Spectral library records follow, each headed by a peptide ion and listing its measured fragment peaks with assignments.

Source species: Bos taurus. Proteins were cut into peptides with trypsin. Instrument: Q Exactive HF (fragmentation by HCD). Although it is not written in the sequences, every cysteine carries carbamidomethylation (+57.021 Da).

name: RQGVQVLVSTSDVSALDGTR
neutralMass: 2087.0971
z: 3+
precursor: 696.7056
masses: [147.113,175.119,178.065,181.060,191.086,199.180,216.538,216.565,226.083,227.175,239.115,240.098,242.150,247.107,257.126,275.635,289.097,304.103,333.188,378.130,448.207,453.208,491.220,506.227,507.219,530.211,533.233,550.262,561.294,585.322,607.281,619.308,632.338,651.309,668.381,674.328,719.368,732.396,747.365,781.468,814.376,815.374,818.448,844.419,845.468,846.473,864.480,871.398,872.401,880.530,969.412,973.504,974.526,977.559,985.433,986.437,1020.495,1096.465,1097.470,1105.619,1113.492,1114.502,1115.491,1208.565]
heights: [0.069,0.541,0.077,0.064,0.063,0.459,0.277,0.225,0.073,0.128,0.085,0.102,0.104,0.087,0.082,0.125,0.158,0.088,0.129,0.134,0.059,0.060,0.097,0.096,0.064,0.062,0.073,1.000,0.076,0.063,0.090,0.276,0.072,0.500,0.192,0.104,0.209,0.289,0.137,0.189,0.119,0.124,0.068,0.104,0.154,0.178,0.156,0.313,0.357,0.088,0.083,0.074,0.061,0.088,0.240,0.249,0.098,0.076,0.126,0.083,0.066,0.090,0.069,0.094]
assignment: [null,"y1",null,null,null,null,null,null,null,null,null,null,null,null,null,null,null,null,"y3",null,"y4",null,null,null,null,null,null,null,"y5",null,null,null,"y6",null,"b6",null,"y7",null,null,"b7",null,null,"y8",null,null,null,null,null,null,"b8",null,null,null,null,null,null,"y10",null,null,null,null,null,null,"y12"]
ID confidence: very strong

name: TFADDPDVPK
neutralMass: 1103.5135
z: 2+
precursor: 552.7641
masses: [147.113,152.821,155.081,159.078,169.134,175.119,176.107,177.102,186.126,187.109,197.129,201.125,213.087,215.140,216.457,221.129,233.130,234.146,244.166,249.123,290.146,304.125,312.157,343.232,351.543,360.197,431.735,438.187,489.249,502.268,534.250,555.315,586.294,601.340,613.245,670.337,691.269,717.343,725.397,763.837,779.210,785.369,822.437,856.402,862.462,879.473,882.605,890.388,891.403,921.343,992.397]
heights: [0.125,0.027,0.050,0.033,0.135,0.129,0.054,0.062,0.029,0.032,0.104,0.050,0.071,0.036,0.338,1.000,0.033,0.033,0.337,0.216,0.054,0.109,0.054,0.040,0.031,0.051,0.046,0.030,0.047,0.040,0.032,0.223,0.136,0.037,0.142,0.058,0.053,0.034,0.051,0.032,0.032,0.050,0.043,0.267,0.156,0.043,0.032,0.035,0.078,0.046,0.056]
assignment: ["y1",null,null,null,"internal VP-CO",null,null,null,null,null,"internal VP",null,"internal DP",null,null,"a2",null,null,"y2","b2",null,null,"internal PDV","y3",null,null,null,null,null,null,null,"y5",null,null,null,"y6",null,null,null,null,null,"y7",null,"y8",null,null,null,null,null,null,null]
ID confidence: very strong

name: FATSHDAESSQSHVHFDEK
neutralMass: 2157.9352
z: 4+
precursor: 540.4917
masses: [147.113,155.081,159.077,161.090,166.062,171.075,173.092,173.129,175.119,186.089,187.071,187.107,191.118,197.105,197.128,200.138,216.820,216.846,219.113,225.098,228.134,240.134,249.098,253.093,258.145,266.123,272.168,276.155,304.133,308.135,330.096,372.481,391.181,400.169,406.178,441.168,471.296,494.184,495.162,512.205,523.293,531.775,532.281,535.256,538.252,583.247,584.926,585.253,625.315,647.615,647.953,657.346,665.155,675.307,739.302,745.888,746.375,750.833,774.366,808.349,906.479,998.456,1341.541]
heights: [0.497,0.089,0.084,0.064,0.064,0.065,0.082,0.116,0.283,0.071,0.111,0.107,1.000,0.104,0.094,0.082,0.490,0.224,0.424,0.153,0.086,0.180,0.232,0.143,0.773,0.118,0.091,0.760,0.166,0.070,0.066,0.063,0.133,0.088,0.079,0.150,0.165,0.080,0.092,0.137,0.099,0.135,0.203,0.076,0.165,0.074,0.093,0.118,0.368,0.082,0.129,0.095,0.085,0.262,0.117,0.078,0.081,0.113,0.125,0.089,0.087,0.088,0.090]
assignment: ["y1","internal AT-H2O","internal DA-CO",null,null,null,"internal AT",null,null,null,"internal DA",null,"a2",null,null,null,null,null,"b2","internal SH",null,null,null,"internal HD","y2-H2O",null,null,"y2",null,null,null,null,"y3",null,null,"internal TSHD",null,null,null,null,null,null,null,null,"y4",null,"y15 3+",null,null,"y17 3+","y17 3+ isotope",null,null,"y5",null,null,null,"y13 2+","y6","y14 2+",null,"y8",null]
ID confidence: very strong

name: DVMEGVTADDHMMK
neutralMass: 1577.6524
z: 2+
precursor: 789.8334
masses: [168.428,187.107,212.104,214.119,215.103,217.716,217.735,217.754,230.114,240.135,252.707,261.091,304.092,304.137,318.112,325.151,343.160,346.142,389.191,390.198,456.244,532.205,546.249,661.286,847.351,948.385,949.374,1104.477,1364.580,1418.169]
heights: [0.207,0.968,0.369,0.255,1.000,0.351,0.420,0.304,0.702,0.213,0.231,0.486,0.361,0.820,0.344,0.497,0.357,0.365,0.209,0.260,0.312,0.268,0.213,0.268,0.429,0.776,0.252,0.740,0.201,0.232]
assignment: [null,"a2",null,null,"b2",null,null,null,null,null,null,"internal ME",null,null,"internal MEG",null,null,"b3",null,null,null,"b5","y4","y5","y7","y8",null,"y10","y12",null]
ID confidence: very strong